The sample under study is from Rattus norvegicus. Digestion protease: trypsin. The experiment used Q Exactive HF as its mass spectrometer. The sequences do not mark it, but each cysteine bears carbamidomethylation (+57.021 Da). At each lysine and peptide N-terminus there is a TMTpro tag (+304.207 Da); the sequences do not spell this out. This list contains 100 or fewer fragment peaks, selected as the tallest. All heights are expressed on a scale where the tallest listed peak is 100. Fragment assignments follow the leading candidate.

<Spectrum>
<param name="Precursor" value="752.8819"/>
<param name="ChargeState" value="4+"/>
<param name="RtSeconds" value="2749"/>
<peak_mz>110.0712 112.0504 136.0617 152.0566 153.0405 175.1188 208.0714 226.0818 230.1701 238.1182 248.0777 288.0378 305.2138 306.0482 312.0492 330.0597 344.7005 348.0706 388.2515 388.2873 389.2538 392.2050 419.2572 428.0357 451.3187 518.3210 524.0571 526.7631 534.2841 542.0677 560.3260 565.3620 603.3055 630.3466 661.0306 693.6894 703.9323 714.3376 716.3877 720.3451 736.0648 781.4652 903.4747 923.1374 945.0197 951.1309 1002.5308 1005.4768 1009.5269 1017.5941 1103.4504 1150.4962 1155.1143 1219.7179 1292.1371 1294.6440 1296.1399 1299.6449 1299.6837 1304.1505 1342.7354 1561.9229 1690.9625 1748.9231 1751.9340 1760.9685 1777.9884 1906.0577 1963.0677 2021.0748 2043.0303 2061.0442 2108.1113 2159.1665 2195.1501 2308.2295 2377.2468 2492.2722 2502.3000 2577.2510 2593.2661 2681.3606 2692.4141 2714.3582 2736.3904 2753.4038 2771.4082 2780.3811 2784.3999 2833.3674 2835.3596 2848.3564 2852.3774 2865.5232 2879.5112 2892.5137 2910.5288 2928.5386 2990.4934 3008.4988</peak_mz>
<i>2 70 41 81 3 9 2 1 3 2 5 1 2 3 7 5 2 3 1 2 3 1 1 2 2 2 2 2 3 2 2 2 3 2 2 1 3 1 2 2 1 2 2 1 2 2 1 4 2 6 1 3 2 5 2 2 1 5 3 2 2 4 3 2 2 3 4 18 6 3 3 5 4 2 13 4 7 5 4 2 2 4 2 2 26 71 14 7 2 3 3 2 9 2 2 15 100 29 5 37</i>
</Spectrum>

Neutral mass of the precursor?
M = (m/z − 1.00728) × 4 = 3007.498 Da.

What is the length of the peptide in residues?
Residues: 21.

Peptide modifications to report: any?
Yes, this peptide carries phosphorylation on S3.

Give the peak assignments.
imm(H) 110.0712; y1 175.1188; whole tag 305.2138; y3-NH3 392.2050; b1 419.2572; y6²⁺ 518.3210; b2 534.2841; b3-H3PO4 603.3055; b4-H3PO4 716.3877; y11²⁺ 781.4652; y14-NH3²⁺ 945.0197; y15-NH3²⁺ 1002.5308; b7-H3PO4 1005.4768; b7 1103.4504; y8 1219.7179; b18-NH3²⁺ 1292.1371; y11 1561.9229; y12 1690.9625; y13-NH3 1760.9685; y13 1777.9884; y14 1906.0577; y15 2021.0748; y16 2108.1113; y17 2195.1501; y18 2308.2295; y19-H3PO4 2377.2468; y20-H3PO4 2492.2722; b18-H3PO4 2502.3000; precursor 3008.4988

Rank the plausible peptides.
NDS(ph)LSSDQSESVRPSPPKPHR
Confidence in the match: 0.95

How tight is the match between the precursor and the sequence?
The error is -0.8 ppm, given a calculated m/z of 752.8825.

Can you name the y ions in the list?
y1, y6, y8, y11, y12, y13, y14, y15, y16, y17 and y18.

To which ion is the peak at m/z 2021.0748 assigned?
m/z 2021.0748 is due to y15, that is, the last 15 residues (DQSESVRPSPPKPHR), charge 1+.